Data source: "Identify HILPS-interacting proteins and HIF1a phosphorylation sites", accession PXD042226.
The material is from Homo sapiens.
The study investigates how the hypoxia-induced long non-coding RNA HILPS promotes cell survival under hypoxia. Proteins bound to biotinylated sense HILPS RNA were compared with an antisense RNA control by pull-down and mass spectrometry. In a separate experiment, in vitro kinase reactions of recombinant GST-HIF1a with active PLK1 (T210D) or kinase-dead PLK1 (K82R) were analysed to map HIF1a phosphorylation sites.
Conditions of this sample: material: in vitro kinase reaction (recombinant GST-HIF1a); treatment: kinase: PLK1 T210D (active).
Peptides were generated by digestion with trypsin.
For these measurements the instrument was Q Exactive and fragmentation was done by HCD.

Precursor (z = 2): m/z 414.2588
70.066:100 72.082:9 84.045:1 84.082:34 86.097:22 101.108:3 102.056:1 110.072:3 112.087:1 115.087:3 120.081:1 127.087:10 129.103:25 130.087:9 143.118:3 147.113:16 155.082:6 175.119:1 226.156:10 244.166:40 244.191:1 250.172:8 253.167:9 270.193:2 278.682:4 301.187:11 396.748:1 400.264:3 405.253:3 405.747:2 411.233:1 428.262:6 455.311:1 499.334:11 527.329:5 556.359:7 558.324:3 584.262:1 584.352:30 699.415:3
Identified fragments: 147.11 (y(1)), 244.17 (y(2)), 301.19 (y(3)), 558.32 (y(6)), 270.19 (b(2)), 428.26 (b(4)), 527.33 (b(5)), 584.35 (b(6)), 129.10 (y(1)-H2O), 130.09 (y(1)-NH3), 226.16 (y(2)-H2O), 253.17 (b(2)-NH3), 411.23 (b(4)-NH3), 499.33 (a(5)), 556.36 (a(6)), 405.25 (p-H2O++), 405.75 (p-NH3++), 127.09 (int. GP-CO), 155.08 (int. GP), 70.07 (imm. P), 72.08 (imm. V), 84.08 (imm. K-NH3), 86.10 (imm. L/I), 101.11 (imm. K), 112.09 (imm. R-NH3)
Proposed peptide: IRGTVGPK
Assignment confidence: 99%
Not ruled out: none
Modified residues: none; Chemical formula: C36H66N12O10; Monoisotopic mass: 826.5025 Da; Mass error: +0.7 ppm; Matched intensity: 91%; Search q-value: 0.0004; From protein: Heterogeneous nuclear ribonucleoprotein U-like protein 1 (HNRNPUL1, Q9BUJ2); Species: Homo sapiens; Order taken from the database: I1-R2, G3-T4